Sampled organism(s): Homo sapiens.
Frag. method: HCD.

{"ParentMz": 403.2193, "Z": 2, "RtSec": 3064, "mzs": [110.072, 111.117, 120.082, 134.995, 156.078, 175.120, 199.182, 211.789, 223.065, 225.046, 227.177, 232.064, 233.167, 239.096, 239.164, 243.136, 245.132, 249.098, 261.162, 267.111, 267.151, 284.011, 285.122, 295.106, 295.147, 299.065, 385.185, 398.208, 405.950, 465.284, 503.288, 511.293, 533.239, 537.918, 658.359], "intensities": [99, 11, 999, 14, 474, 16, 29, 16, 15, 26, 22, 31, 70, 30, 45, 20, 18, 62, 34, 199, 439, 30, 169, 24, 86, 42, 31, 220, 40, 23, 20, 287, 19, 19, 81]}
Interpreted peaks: immonium H = 110.072 | immonium F = 120.082 | y(1) = 156.078 | int. IL-CO = 199.182 | int. IL = 227.177 | int. FI-CO = 233.167 | int. LE = 243.136 | int. FI = 261.162 | y(2)-H2O = 267.111 | a(2) = 267.151 | y(2) = 285.122 | b(2) = 295.147 | y(3) = 398.208 | int. FILE = 503.288 | y(4) = 511.293 | y(5) = 658.359
Top candidate: FFILEH
Estimated probability: 90%
Alternatives: FFIIEH (prob. 5%)
The sequence fits with Ile and with Leu.
Modified residues: none | Precursor mass error: +8.7 ppm | Explained intensity: 86% | Bond coverage: 5 of 5 | Precursor neutral mass: 804.424 Da | Residues whose order the peaks leave open: none